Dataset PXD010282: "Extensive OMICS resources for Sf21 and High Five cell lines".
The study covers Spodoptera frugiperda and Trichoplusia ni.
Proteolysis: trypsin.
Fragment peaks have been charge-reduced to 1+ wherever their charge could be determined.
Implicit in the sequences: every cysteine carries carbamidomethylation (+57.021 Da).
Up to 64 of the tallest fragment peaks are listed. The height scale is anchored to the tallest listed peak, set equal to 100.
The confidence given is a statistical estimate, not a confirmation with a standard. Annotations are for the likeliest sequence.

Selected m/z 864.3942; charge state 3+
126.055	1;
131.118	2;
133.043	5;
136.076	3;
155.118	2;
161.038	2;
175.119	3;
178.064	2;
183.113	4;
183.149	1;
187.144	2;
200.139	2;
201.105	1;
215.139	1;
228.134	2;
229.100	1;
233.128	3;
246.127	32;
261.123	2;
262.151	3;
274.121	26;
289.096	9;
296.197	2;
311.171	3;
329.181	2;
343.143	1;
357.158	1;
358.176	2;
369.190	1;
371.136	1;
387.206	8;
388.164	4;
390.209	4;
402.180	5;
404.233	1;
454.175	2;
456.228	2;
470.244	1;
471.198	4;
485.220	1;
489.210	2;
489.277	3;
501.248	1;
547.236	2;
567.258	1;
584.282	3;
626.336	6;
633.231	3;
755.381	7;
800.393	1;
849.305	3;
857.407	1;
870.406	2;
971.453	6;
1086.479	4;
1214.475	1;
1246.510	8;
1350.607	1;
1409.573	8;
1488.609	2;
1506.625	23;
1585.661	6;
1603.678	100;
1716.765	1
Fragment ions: 133.043 -> a1; 136.076 -> imm. Y; 175.119 -> y1; 187.144 -> int. TL-CO; 200.139 -> int. QV-CO; 215.139 -> int. TL; 228.134 -> int. QV; 233.128 -> int. PY-CO; 246.127 -> a2; 261.123 -> int. PY; 262.151 -> y2; 274.121 -> b2; 289.096 -> int. CQ; 311.171 -> int. QVT-H2O; 329.181 -> int. QVT; 358.176 -> int. PPY; 387.206 -> b3; 388.164 -> int. CQV; 390.209 -> y3; 402.180 -> int. LCQ; 489.210 -> int. CQVT; 489.277 -> y4; 501.248 -> int. LCQV; 547.236 -> b4; 626.336 -> y5; 633.231 -> int. PPYCD; 755.381 -> y6; 857.407 -> b7-H2O; 870.406 -> y7; 971.453 -> y8; 1086.479 -> y9; 1246.510 -> y10; 1409.573 -> y11; 1488.609 -> y12-H2O; 1506.625 -> y12; 1585.661 -> y13-H2O; 1603.678 -> y13; 1716.765 -> y14
Peptide matches:
1) CILCQVTLPPYCDTDEHVQSR (prob. 0.99)
Elemental formula: C108H171N31O37S3; Explained intensity: 87%; Cleavages seen: 17 of 20; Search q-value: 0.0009; Stretches of unproven order: C1-I2, Q5-T7